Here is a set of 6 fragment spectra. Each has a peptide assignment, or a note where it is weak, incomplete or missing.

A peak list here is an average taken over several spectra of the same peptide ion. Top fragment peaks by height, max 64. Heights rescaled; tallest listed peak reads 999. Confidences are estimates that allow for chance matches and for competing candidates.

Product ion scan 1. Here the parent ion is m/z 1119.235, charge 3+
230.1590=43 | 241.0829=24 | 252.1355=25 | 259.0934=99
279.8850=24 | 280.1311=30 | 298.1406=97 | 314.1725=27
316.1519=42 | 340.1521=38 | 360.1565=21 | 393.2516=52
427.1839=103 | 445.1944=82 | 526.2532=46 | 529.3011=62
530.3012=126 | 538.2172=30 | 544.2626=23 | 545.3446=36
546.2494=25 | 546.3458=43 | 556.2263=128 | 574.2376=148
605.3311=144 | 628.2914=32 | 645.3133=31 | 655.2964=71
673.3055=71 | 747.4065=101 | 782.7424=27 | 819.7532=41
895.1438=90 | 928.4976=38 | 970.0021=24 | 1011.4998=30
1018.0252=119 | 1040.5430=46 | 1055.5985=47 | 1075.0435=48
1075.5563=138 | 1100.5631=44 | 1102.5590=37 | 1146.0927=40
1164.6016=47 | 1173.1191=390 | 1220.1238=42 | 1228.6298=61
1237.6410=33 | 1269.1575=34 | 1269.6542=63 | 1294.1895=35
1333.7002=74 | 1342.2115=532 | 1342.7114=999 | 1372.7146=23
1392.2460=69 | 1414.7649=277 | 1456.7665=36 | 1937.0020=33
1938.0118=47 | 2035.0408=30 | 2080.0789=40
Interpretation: ESVEEVPLQPVNPHSANRPQVVSDAAPDFVK
Probability: 90%
Intensity explained: 59%
Annotation: 393.25 is y3, 605.33 is y5, 747.41 is y7, 1372.71 is y13, 2035.04 is y19, 1018.03 is y19++, 1075.04 is y20++, 1342.21 is y25++, 316.15 is b3, 445.19 is b4, 574.24 is b5, 673.31 is b6, 1011.50 is b9, 1164.60 is y22-NH3++, 1228.63 is y23-NH3++, 1333.70 is y25-NH3++, 298.14 is b3-H2O, 427.18 is b4-H2O, 556.23 is b5-H2O, 655.30 is b6-H2O, 546.25 is a5, 645.31 is a6, 241.08 is internal EE-H2O, 259.09 is internal EE, 360.16 is internal PDF, 1342.71 is y25++ M+1

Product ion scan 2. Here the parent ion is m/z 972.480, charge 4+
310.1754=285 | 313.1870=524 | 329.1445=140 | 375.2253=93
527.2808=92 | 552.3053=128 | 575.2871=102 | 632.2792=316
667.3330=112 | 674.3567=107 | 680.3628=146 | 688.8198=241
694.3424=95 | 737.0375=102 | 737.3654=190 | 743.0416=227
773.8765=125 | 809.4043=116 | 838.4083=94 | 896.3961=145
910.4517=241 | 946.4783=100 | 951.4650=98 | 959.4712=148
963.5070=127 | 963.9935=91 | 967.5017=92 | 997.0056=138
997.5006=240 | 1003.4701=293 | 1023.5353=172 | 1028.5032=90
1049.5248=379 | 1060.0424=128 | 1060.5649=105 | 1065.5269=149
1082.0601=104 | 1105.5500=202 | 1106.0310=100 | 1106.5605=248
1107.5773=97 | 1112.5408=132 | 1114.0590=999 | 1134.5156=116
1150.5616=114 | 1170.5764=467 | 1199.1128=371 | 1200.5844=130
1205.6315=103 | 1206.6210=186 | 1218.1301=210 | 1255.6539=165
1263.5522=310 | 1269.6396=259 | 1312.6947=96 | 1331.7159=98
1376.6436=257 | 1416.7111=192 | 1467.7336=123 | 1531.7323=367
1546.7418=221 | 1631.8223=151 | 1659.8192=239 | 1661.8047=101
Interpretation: ERPGVMFADMELIGIPHTIVLGDRN[Deamidated]LDNDDIEYK
Probability: 85%
Intensity explained: 31%
Annotation: 310.18 is y2, 552.31 is y4, 667.33 is y5, 896.40 is y7, 997.50 is y17++, 1312.69 is y23++, 1003.47 is b9, 1134.52 is b10, 1263.55 is b11, 632.28 is b11++, 1376.64 is b12, 688.82 is b12++, 1546.74 is b14, 773.88 is b14++, 1659.82 is b15, 1112.54 is b30+++, 1105.55 is y19-H2O++, 1106.03 is y19-NH3++, 1631.82 is a15

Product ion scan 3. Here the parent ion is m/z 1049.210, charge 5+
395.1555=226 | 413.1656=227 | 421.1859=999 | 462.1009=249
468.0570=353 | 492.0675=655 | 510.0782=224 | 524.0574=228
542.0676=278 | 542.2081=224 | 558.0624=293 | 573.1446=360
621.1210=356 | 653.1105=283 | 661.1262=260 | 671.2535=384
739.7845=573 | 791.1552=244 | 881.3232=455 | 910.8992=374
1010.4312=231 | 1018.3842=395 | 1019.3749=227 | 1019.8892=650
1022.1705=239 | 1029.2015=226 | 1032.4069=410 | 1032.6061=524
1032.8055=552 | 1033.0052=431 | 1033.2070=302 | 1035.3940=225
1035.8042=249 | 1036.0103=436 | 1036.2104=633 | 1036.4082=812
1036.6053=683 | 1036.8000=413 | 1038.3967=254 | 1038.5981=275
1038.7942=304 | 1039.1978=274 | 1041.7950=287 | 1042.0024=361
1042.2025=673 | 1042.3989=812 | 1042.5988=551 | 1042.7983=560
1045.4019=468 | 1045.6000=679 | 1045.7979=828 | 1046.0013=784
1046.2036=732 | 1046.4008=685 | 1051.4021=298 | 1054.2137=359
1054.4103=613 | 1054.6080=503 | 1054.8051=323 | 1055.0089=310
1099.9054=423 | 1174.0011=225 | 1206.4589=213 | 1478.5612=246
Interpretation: EATEEELAHGHVHGAHDHHHDHDGC[Carbamidomethyl]C[Carbamidomethyl]GGHGHDHGHEHGGEGC[Carbamidomethyl]C[Carbamidomethyl]GGKGNG
Probability: 60%
Annotation: 1010.43 is b9, 910.90 is b17++, 1174.00 is b21++, 1478.56 is b41+++, 1035.39 is y11-NH3, 413.17 is b4-H2O, 542.21 is b5-H2O, 671.25 is b6-H2O, 1045.60 is prec-H2O^5, 1045.80 is prec-NH3^5, 1046.00 is prec-NH3^5 M+1, 1046.20 is prec-NH3^5 M+2, 1046.40 is prec-NH3^5 M+3

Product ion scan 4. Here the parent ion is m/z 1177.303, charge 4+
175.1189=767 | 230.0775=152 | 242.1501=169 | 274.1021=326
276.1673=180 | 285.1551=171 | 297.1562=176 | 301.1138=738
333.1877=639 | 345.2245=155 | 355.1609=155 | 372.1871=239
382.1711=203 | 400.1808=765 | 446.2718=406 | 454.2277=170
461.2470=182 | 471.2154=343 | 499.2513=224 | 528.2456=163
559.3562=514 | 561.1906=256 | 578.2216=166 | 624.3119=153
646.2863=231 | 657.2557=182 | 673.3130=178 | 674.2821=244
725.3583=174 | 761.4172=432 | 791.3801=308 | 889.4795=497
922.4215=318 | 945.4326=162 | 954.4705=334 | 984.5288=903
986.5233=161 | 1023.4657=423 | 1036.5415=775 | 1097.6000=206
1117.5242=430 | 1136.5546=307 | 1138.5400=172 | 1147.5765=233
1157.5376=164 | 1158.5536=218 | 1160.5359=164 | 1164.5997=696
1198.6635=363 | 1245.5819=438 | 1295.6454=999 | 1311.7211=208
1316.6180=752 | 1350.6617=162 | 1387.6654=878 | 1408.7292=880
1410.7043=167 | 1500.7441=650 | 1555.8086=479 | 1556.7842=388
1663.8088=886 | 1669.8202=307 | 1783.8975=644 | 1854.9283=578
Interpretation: DQN[Deamidated]SPLYIGN[Deamidated]GDRAETYTGGLKYDANNIYLAAQYTQTYNATR
Probability: 35%
Alternative assignments: DQNSPLYIGN[Deamidated]GDRAETYTGGLKYDAN[Deamidated]NIYLAAQYTQTYNATR, 25%; DQNSPLYIGN[Deamidated]GDRAETYTGGLKYDANN[Deamidated]IYLAAQYTQTYNATR, 15%; DQN[Deamidated]SPLYIGNGDRAETYTGGLKYDAN[Deamidated]NIYLAAQYTQTYNATR, 5%
These differ only in where the modification sits.
Annotation for the first candidate: 175.12 is y1, 276.17 is y2, 461.25 is y4, 624.31 is y5, 725.36 is y6, 954.47 is y8, 1117.52 is y9, 1245.58 is y10, 1316.62 is y11, 1387.67 is y12, 1500.74 is y13, 1663.81 is y14, 230.08 is internal GN[Deamidated]G, 301.11 is internal DAN

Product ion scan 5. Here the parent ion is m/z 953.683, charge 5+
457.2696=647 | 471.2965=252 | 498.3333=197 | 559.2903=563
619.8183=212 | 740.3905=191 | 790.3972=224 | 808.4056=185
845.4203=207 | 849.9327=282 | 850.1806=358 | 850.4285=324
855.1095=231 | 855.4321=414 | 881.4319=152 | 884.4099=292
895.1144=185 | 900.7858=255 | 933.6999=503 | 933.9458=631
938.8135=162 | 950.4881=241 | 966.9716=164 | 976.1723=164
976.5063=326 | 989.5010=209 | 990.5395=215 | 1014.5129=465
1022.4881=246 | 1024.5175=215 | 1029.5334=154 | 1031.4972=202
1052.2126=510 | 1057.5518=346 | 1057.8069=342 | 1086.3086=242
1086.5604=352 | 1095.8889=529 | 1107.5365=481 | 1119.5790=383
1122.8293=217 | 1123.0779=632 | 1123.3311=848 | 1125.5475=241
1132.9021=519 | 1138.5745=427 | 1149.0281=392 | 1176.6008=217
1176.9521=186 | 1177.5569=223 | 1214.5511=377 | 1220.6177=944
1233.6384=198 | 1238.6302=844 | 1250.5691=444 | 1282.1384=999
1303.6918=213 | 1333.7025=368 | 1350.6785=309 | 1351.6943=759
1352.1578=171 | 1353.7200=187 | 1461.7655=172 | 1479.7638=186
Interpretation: EFFDLRPYGLIQMLDLLHPIYKETAAYGHFGREHFPWEK
Probability: 90%
Intensity explained: 49%
Annotation: 559.29 is y4, 845.42 is y13++, 966.97 is y16++, 1031.50 is y17++, 1282.14 is y21++, 855.11 is y21+++, 1350.68 is y22++, 900.79 is y22+++, 976.17 is y24+++, 1014.51 is y25+++, 1052.21 is y26+++, 1095.89 is y27+++, 1138.57 is y28+++, 808.41 is b6, 1125.55 is b9, 1238.63 is b10, 619.82 is b10++, 1351.69 is b11, 1479.76 is b12, 740.39 is b12++, 976.51 is b16++, 1353.72 is b34+++, 1022.49 is y17-H2O++, 790.40 is b6-H2O, 1107.54 is b9-H2O, 1220.62 is b10-H2O, 1333.70 is b11-H2O, 1461.77 is b12-H2O, 855.43 is y21+++ M+1

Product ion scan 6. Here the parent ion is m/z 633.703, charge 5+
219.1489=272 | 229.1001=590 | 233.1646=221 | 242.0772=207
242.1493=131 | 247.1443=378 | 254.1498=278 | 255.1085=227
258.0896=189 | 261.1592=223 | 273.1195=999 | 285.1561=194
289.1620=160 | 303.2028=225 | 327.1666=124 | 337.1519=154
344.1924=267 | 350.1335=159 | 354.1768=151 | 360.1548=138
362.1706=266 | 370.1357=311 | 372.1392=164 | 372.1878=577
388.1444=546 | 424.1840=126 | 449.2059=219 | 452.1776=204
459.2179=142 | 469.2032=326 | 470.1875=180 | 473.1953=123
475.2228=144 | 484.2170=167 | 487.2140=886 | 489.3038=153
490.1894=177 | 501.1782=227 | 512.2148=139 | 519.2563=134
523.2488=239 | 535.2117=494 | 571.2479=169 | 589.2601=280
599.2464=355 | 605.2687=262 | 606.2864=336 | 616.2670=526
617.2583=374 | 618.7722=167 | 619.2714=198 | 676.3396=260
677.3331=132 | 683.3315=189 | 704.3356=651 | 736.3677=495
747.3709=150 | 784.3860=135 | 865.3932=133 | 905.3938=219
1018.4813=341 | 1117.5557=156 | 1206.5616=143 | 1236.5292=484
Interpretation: DSGQVFLQPLNPQYPMIPC[Carbamidomethyl]NESC[Carbamidomethyl]SVVGK
Probability: 90%
Intensity explained: 45%
Annotation: 303.20 is y3, 489.30 is y5, 736.37 is y7, 1236.53 is y11, 618.77 is y11++, 388.14 is b4, 487.21 is b5, 747.37 is b7, 242.08 is b3-H2O, 370.14 is b4-H2O, 469.20 is b5-H2O, 470.19 is b5-NH3, 616.27 is b6-H2O, 617.26 is b6-NH3, 360.15 is a4, 459.22 is a5, 255.11 is internal SGQ-H2O, 273.12 is internal SGQ, 285.16 is internal GQV, 372.14 is internal PC[Carbamidomethyl]N, 372.19 is internal SGQV, 501.18 is internal PC[Carbamidomethyl]NE, 619.27 is y11++ M+1

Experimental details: The sample analysed here came from Escherichia coli. Tandem mass spectra were obtained by HCD.